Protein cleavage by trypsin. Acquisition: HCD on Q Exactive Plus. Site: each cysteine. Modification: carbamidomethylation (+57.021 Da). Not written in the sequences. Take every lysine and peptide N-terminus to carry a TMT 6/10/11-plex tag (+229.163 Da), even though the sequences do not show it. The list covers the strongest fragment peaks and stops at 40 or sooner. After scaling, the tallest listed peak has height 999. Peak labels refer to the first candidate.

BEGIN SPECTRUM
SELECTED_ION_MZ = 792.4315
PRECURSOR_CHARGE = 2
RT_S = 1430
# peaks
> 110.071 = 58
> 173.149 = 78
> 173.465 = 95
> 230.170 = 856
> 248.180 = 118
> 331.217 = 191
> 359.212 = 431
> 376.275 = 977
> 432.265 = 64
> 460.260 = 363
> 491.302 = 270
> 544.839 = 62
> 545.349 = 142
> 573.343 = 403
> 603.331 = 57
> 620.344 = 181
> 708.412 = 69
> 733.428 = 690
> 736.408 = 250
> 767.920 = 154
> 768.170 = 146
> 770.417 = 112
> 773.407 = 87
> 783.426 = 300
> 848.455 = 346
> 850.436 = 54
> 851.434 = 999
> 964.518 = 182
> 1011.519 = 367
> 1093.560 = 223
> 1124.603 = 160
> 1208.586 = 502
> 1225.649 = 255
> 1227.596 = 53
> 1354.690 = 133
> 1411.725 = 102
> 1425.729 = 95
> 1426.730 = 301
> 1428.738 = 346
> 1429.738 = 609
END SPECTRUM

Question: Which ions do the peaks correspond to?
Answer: y1 376.275, y2 491.302, y3 620.344, y4 733.428, y5 848.455, y6 1011.519, y7 1124.603, y8 1225.649, b1 359.212, b2 460.260, b3 573.343, b4 736.408, b5 851.434, b6 964.518, b7 1093.560, b8 1208.586, a1 331.217, a2 432.265, a3 545.349, a4 708.412, precursor-H2O++ 783.426, intact tag 230.170

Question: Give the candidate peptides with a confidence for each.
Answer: ETLYDLEDK [99%]

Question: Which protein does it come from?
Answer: Serine hydroxymethyltransferase (CTHT_0016310, G0S282, Chaetomium thermophilum), residues 282 to 290.

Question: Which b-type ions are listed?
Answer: b1, b2, b3, b4, b5, b6, b7 and b8.

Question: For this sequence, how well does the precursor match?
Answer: A theoretical m/z of 792.4321 puts the error at -0.7 ppm.

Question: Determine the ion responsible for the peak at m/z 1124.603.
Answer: Identity of m/z 1124.603: y7 - the last 7 residues (LYDLEDK), charge 1+.